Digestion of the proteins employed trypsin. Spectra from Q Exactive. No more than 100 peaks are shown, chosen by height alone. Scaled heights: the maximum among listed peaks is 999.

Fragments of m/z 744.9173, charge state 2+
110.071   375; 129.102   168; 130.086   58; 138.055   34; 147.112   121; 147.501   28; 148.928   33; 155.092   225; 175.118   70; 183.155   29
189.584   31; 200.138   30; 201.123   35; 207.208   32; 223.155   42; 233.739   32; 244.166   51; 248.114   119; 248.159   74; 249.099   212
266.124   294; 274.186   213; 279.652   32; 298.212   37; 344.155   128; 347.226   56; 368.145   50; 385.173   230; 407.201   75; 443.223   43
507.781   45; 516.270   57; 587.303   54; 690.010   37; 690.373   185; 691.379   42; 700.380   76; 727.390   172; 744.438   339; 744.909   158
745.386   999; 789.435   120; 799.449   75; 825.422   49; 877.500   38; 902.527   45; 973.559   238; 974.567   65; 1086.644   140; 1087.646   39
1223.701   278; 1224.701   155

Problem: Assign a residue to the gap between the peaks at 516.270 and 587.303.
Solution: Measured gap 71.033 versus residue mass 71.037: a match to alanine (A).

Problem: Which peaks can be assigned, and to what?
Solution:
  147.11 y1 +K
  248.16 y2 +T
  347.23 y3 +V
  690.37 y6 +SQQ
  789.44 y7 +V
  902.53 y8 +I
  973.56 y9 +A
  1086.64 y10 +I
  1223.70 y11 +H
  266.12 b2 +HQ
  516.27 b4 +HI
  587.30 b5 +A
  700.38 b6 +I
  799.45 b7 +V
  507.78 b9²⁺ +SQ
  129.10 y1-H2O
  130.09 y1-NH3
  248.11 b2-H2O
  249.10 b2-NH3
  385.17 b3-H2O
  744.91 precursor²⁺
  201.12 int VT
  298.21 int IAI
  344.16 int SQQ
  443.22 int VSQQ
  110.07 Imm-H
  691.38 y6 iso1
  974.57 y9 iso1
  1087.65 y10 iso1
  1224.70 y11 iso1

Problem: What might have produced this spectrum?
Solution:
1. HQHIAIVSQQVTK - 0.99

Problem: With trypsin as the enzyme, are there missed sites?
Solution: None present.